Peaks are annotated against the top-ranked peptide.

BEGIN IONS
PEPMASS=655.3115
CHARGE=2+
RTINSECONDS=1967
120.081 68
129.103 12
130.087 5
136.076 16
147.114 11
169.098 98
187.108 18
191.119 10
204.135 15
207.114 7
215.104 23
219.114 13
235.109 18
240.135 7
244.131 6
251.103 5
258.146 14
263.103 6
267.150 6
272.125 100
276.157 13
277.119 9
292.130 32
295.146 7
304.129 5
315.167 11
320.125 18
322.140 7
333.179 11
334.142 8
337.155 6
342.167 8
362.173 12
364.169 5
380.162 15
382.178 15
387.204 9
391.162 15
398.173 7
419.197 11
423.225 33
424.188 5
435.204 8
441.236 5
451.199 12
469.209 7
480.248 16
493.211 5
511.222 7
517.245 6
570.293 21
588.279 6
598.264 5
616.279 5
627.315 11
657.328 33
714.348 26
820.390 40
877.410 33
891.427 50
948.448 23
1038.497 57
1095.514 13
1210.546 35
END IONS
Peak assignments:
y_1	147.11
y_2	276.16
y_3	423.23
y_4	570.29
y_5	657.33
y_6	820.39
y_7	891.43
y_8	1038.50
y_9	1210.55
b_2	272.13
b_3	419.20
y_1-H2O	129.10
y_1-NH3	130.09
y_2-H2O	258.15
a_2	244.13
internal FA-CO	191.12
internal AY-CO	207.11
internal FA	219.11
internal AY	235.11
internal YS	251.10
internal FF-CO	267.15
internal FE	277.12
internal D(cam)F-CO	292.13
internal FF	295.15
internal AYS-H2O	304.13
internal D(cam)F	320.13
internal AYS	322.14
internal YSF-H2O	380.16
internal FAY	382.18
internal D(cam)FA	391.16
internal YSF	398.17
internal FFE	424.19
internal FAYS	469.21
internal SFFE	511.22
immonium F	120.08
immonium Y	136.08
Possible peptides: {"VD(cam)FAYSFFEK": "fair, 70%"}
Precursor neutral mass: 1308.608 Da

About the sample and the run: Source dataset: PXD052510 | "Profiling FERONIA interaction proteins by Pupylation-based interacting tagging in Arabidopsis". Species: Arabidopsis thaliana. Sample conditions: strain: Col-0; extract: anti-FLAG immunoprecipitation of pupylated proteins. Protease used: trypsin. Tandem mass spectra were obtained on Orbitrap Fusion Lumos by means of HCD fragmentation.